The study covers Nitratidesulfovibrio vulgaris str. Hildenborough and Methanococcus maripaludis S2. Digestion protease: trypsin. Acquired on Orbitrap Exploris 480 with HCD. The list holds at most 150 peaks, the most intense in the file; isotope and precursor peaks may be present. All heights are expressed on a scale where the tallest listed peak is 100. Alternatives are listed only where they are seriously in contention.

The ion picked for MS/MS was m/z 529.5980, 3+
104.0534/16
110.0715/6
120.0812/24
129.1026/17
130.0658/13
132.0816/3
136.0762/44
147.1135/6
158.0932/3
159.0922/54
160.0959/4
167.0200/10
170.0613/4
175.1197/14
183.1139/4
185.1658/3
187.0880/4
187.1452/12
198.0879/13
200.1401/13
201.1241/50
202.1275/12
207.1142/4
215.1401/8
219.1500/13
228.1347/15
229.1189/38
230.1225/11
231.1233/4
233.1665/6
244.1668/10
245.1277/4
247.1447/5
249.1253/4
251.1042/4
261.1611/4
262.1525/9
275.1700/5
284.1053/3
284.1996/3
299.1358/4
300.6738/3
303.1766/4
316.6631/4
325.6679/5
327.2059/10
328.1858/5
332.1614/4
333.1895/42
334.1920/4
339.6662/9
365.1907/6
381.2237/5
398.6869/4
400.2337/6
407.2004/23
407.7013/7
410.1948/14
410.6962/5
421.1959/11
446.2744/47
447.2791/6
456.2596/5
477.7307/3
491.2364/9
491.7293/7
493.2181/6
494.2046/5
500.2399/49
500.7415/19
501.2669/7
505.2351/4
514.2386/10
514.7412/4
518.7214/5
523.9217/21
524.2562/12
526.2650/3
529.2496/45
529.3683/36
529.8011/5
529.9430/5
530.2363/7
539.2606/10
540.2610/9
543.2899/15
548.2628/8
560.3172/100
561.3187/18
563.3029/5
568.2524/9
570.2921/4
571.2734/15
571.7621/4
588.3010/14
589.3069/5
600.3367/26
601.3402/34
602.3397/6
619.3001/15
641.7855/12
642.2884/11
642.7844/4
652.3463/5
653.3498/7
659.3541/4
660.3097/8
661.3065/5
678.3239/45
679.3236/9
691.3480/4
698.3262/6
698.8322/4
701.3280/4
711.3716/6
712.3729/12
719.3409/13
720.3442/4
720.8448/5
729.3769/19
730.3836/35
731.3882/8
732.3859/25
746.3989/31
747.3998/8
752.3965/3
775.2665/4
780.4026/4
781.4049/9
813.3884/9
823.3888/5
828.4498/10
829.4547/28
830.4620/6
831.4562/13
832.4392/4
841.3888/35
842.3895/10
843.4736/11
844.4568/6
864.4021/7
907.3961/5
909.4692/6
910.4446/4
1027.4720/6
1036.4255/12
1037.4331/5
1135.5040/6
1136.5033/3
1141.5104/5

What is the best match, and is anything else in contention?
1. RKDYDYWNLASR, probability 99%

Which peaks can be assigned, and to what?
mz,ion
560.32,y5+
159.09,imm W
446.27,y4+
678.32,b5+
136.08,imm Y
333.19,y3+
841.39,b6+
746.40,y6+
523.92,p-NH3+++
729.38,y6-NH3+
561.32,y5+ M+1
543.29,y5-NH3+
175.12,y1+
524.26,p-NH3+++ M+1
421.20,b6++
514.24,b7++
842.39,b6+ M+1
813.39,a6+
262.15,y2+
339.67,b5++
679.32,b5+ M+1
747.40,y6+ M+1
660.31,b5-H2O+
400.23,b3+
698.33,b11-NH3++
447.28,y4+ M+1
365.19,y6-NH3++
909.47,y7+
1027.47,b7+
1141.51,b8+
563.30,b4+
245.13,y2-NH3+
334.19,y3+ M+1
698.83,b11-NH3++ M+1
514.74,b7++ M+1
505.24,b7-H2O++
160.10,imm W M+1
158.09,y1-NH3+

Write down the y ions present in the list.
y1, y2, y3, y4, y5, y6 and y7.

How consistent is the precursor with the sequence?
From the calculated m/z, 529.5952, an error of +5.3 ppm follows.

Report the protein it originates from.
DNA-binding protein (DVU_2251, Q729U7, Nitratidesulfovibrio vulgaris), residues 94 to 105.

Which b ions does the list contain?
b3, b4, b5, b6, b7 and b8.